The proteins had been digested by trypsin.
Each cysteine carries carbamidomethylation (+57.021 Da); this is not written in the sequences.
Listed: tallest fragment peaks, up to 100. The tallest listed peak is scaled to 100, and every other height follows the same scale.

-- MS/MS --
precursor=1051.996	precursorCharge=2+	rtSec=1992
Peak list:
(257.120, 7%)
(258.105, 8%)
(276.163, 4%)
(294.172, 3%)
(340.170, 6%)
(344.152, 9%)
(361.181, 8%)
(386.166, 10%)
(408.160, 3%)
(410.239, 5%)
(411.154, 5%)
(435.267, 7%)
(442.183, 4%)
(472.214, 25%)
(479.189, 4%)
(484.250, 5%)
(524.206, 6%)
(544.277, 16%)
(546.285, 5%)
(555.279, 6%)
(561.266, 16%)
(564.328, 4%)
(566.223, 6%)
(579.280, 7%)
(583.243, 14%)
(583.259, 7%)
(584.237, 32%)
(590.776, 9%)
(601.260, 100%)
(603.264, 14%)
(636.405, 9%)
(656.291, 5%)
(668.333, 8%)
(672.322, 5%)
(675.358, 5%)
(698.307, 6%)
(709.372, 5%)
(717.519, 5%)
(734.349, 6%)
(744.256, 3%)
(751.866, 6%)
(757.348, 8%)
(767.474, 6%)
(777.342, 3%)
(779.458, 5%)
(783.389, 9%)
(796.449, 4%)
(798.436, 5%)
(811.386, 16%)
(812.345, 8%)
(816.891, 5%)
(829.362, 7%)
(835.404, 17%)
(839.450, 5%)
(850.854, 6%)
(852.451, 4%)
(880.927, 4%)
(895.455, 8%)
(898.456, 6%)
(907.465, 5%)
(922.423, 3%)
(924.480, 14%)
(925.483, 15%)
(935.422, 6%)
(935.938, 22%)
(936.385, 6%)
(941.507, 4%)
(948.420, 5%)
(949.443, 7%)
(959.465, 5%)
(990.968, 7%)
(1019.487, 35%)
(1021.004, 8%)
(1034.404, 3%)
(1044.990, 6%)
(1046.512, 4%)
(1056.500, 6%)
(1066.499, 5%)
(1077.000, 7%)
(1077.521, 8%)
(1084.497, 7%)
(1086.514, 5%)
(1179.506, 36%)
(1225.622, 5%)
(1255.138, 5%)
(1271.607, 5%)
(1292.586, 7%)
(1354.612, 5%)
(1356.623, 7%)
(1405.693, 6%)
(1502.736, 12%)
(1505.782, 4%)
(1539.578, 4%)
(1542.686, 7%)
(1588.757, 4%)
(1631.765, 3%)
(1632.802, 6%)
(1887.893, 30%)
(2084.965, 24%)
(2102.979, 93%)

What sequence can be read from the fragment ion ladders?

The neutral mass is 2101.977 Da for the 2+ precursor at m/z 1051.996.

y series (read from the C-terminus; start 19.018, water plus a proton):
y ion 544.277: +525.259 = an unread stretch
y ion 672.322: +128.045 = Q
y ion 835.404: +163.082 = Y
y ion 922.423: +87.019 = S
y ion 1019.487: +97.064 = P
y ion 1179.506: +160.019 = C(+57.02)
y ion 1292.586: +113.080 = L/I
y ion 1502.736: +210.150 = possibly L/I + P (order not shown)
y ion 1631.765: +129.029 = E
y ion 1887.893: +256.128 = a mass that would fit Q + Q
Mass difference, last y ion to MH+: 215.09 = possibly N + T, or Q + S (order not shown)

The b ions, taken from the N-terminus, build up from a proton (1.007):
b ion 344.152: +343.145 = an unread stretch
b ion 472.214: +128.062 = Q
b ion 601.260: +129.046 = E
b ion 698.307: +97.047 = P
b ion 811.386: +113.079 = L/I
b ion 924.480: +113.094 = L/I
b ion 1084.497: +160.017 = C(+57.02)

Joining the ladders at b 344.152 and y 1887.893: 128.05 = Q

That gives (215.09 Da)QQEPLLCPSYQ(525.259 Da); these steps do not settle the rest. Each L may be isoleucine.

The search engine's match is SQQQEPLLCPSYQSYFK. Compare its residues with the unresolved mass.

SQ weighs 215.091, for the gap of 215.09.
SYFK weighs 525.259, for the gap of 525.259.
Calculated mass 2101.978 Da; observed 2101.977 Da.

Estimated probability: 0.99
Fragment assignments: [(544.277, "y4"), (672.322, "y5"), (835.404, "y6"), (922.423, "y7"), (1019.487, "y8"), (1179.506, "y9"), (1292.586, "y10"), (1405.693, "y11"), (1502.736, "y12"), (751.866, "y12²⁺"), (1631.765, "y13"), (1887.893, "y15"), (344.152, "b3"), (472.214, "b4"), (601.260, "b5"), (698.307, "b6"), (811.386, "b7"), (924.480, "b8"), (1084.497, "b9"), (935.938, "y15-NH3²⁺"), (583.243, "b5-H2O"), (584.237, "b5-NH3"), (907.465, "b8-NH3"), (1066.499, "b9-H2O"), (1542.686, "b13-NH3"), (2102.979, "precursor"), (258.105, "int. QE"), (386.166, "int. QQE"), (925.483, "b8+i")]